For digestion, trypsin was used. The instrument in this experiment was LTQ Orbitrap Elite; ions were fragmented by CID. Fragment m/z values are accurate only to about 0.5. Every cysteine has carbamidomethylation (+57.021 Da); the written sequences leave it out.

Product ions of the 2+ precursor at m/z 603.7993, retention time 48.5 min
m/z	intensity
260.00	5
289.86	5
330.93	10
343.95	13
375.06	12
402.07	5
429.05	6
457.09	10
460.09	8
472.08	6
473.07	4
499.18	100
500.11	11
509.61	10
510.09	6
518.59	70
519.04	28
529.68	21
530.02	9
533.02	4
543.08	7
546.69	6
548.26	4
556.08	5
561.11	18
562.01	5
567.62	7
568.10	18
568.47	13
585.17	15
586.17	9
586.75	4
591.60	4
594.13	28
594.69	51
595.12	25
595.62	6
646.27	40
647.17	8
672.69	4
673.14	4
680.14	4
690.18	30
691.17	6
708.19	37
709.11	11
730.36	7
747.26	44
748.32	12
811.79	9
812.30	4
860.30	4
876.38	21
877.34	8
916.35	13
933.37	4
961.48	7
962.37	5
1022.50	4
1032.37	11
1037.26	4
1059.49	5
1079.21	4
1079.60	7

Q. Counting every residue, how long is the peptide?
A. The peptide has 10 residues.

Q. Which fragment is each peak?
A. b3 = 330.93, y3 = 402.07, b4 = 460.09, y4 = 499.18, y4 isotope = 500.11, y8-H2O 2+ = 509.61, y8 2+ = 518.59, b5-H2O = 543.08, b5 = 561.11, b5 isotope = 562.01, prec-H2O 2+ = 594.69, y5 = 646.27, y5 isotope = 647.17, b6-H2O = 690.18, b6-H2O isotope = 691.17, b6 = 708.19, b6 isotope = 709.11, y6-NH3 = 730.36, y6 = 747.26, y6 isotope = 748.32, y7 = 876.38, y7 isotope = 877.34, b8-NH3 = 916.35, b8 = 933.37, b9 = 1032.37

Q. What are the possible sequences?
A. GLCETFPQVR - 99%

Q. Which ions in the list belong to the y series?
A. y3, y4, y5, y6, y7 and y8.

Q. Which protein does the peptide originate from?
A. 7,8-dihydroneopterin aldolase (GGI64_000245, A0A7Z0DU10, Rhizobium leguminosarum), residues 84 to 93; it is shared, with other genes numbering 3.

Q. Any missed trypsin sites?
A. No.

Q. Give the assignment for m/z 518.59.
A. The ion y8 2+ accounts for m/z 518.59: the last 8 residues (CETFPQVR), charge 2+.